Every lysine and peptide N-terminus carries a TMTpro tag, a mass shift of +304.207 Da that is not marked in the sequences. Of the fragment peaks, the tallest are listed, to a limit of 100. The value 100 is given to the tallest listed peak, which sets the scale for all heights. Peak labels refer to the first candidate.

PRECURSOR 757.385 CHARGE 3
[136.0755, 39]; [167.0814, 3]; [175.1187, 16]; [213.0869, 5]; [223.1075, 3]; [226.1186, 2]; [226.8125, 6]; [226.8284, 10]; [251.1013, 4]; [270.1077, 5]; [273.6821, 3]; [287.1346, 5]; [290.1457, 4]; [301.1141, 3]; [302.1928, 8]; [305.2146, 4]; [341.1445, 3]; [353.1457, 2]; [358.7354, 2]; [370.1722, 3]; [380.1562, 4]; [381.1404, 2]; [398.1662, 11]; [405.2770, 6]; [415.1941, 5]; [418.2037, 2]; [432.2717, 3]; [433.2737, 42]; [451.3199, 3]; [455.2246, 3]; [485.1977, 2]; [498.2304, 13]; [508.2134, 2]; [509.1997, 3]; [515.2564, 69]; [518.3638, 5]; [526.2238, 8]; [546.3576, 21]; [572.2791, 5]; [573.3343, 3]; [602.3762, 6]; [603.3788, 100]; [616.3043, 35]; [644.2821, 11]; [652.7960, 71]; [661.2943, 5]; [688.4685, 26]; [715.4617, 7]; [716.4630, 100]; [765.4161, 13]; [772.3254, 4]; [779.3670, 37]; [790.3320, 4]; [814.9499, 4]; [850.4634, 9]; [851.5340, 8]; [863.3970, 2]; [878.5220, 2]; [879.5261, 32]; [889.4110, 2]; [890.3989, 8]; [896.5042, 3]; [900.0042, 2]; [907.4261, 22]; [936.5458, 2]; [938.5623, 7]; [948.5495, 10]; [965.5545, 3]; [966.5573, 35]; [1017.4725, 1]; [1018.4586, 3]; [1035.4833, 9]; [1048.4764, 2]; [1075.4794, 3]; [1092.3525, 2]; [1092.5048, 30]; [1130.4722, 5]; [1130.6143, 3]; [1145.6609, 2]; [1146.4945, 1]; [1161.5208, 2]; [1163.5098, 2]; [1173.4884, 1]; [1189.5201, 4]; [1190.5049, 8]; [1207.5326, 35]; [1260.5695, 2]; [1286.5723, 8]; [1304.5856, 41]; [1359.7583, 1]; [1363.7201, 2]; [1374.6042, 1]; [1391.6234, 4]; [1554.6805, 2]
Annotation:
- y1 +R, 175.1187
- y2 +D, 290.1457
- y3 +Q, 418.2037
- y4 +P, 515.2564
- y5 +T, 616.3043
- y6 +Y, 779.3670
- y7 +Q, 907.4261
- y8 +Q, 1035.4833
- y9 +G, 1092.5048
- y10 +N[Deamidated], 1207.5326
- y11 +P, 1304.5856
- y11++, 652.7960
- y12 +S, 1391.6234
- y13 +Y, 1554.6805
- b1 +Q, 433.2737
- b2 +I, 546.3576
- b3 +G, 603.3788
- b4 +I, 716.4630
- b5 +Y, 879.5261
- b6 +S, 966.5573
- b10, 1363.7201
- y4-NH3, 498.2304
- y7-H2O, 889.4110
- y7-NH3, 890.3989
- y8-H2O, 1017.4725
- y8-NH3, 1018.4586
- y9-NH3, 1075.4794
- y10-H2O, 1189.5201
- y10-NH3, 1190.5049
- y11-H2O, 1286.5723
- y11-NH3++, 644.2821
- b6-H2O, 948.5495
- a1, 405.2770
- a2, 518.3638
- a4, 688.4685
- a5, 851.5340
- a6, 938.5623
- int(PN[Deamidated]), 213.0869
- int(YS-CO), 223.1075
- int(PQ), 226.1186
- int(YS), 251.1013
- int(PN[Deamidated]G), 270.1077
- int(N[Deamidated]GQ), 301.1141
- int(PQD), 341.1445
- int(PN[Deamidated]GQ), 398.1662
- int(PN[Deamidated]GQQ), 526.2238
- immonium Y, 136.0755
- tag ion, 305.2146
Likeliest peptide: QIGIYSPN[Deamidated]GQQYTPQDR
Conf.: 99%
Chemical formula: C93[13C]7H153N25[15N]2O33; Neutral mass: 2269.133 Da

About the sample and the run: Protease: trypsin. Instrument | Orbitrap Fusion Lumos.